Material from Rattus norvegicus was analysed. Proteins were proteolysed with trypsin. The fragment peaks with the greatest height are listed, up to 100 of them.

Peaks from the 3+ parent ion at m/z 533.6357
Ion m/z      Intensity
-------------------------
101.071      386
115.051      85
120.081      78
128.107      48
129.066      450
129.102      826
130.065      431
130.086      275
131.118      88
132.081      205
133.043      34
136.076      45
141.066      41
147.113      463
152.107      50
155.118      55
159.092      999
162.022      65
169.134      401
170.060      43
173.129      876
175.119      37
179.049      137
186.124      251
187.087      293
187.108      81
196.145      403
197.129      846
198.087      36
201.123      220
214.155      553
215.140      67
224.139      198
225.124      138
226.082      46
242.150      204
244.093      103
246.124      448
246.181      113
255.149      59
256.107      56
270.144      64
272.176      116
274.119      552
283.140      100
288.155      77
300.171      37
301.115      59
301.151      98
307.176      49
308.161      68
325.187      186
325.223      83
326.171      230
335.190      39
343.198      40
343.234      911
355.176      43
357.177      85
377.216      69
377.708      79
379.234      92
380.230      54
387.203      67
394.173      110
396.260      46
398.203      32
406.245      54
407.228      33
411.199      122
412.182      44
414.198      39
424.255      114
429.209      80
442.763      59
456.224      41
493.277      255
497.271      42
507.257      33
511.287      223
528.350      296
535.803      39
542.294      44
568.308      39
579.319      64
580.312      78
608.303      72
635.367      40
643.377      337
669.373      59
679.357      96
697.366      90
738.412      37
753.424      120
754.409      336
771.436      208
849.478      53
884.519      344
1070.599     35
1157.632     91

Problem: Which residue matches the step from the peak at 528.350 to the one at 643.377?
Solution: Gap 115.027: aspartate (D), residue mass 115.027.

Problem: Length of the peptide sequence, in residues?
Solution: Peptide length = 14 residues.

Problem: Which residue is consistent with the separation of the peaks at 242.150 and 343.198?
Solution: Measured gap 101.048 versus residue mass 101.048: a match to threonine (T).

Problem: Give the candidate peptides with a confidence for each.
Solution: QITVSWLQDGKPVK, very strong

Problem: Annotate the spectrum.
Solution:
- a1, 101.071
- y1-H2O, 129.102
- y1-NH3, 130.086
- y1, 147.113
- imm W, 159.092
- internal PV-CO, 169.134
- internal TV-CO, 173.129
- internal GK, 186.124
- internal VS, 187.108
- internal PV, 197.129
- internal TV, 201.123
- a2, 214.155
- internal IT, 215.140
- b2-H2O, 224.139
- b2-NH3, 225.124
- b2, 242.150
- internal QD, 244.093
- internal SW-CO, 246.124
- y2, 246.181
- internal SW-H2O, 256.107
- internal TVS-H2O, 270.144
- internal WL-CO, 272.176
- internal SW, 274.119
- internal TVS, 288.155
- internal WL, 300.171
- internal QDG, 301.115
- internal DGK, 301.151
- b3-H2O, 325.187
- y3-H2O, 325.223
- b3-NH3, 326.171
- b3, 343.198
- y3, 343.234
- internal LQD, 357.177
- y7-H2O²⁺, 377.216
- y7-NH3²⁺, 377.708
- internal SWL, 387.203
- internal DGKP, 398.203
- internal LQDG, 414.198
- b4-H2O, 424.255
- internal QDGK, 429.209
- y8²⁺, 442.763
- b5-H2O, 511.287
- y5, 528.350
- y9²⁺, 535.803
- y10²⁺, 579.319
- y6, 643.377
- b6-H2O, 697.366
- y7-H2O, 753.424
- y7-NH3, 754.409
- y7, 771.436
- y8, 884.519
- y9, 1070.599
- y10, 1157.632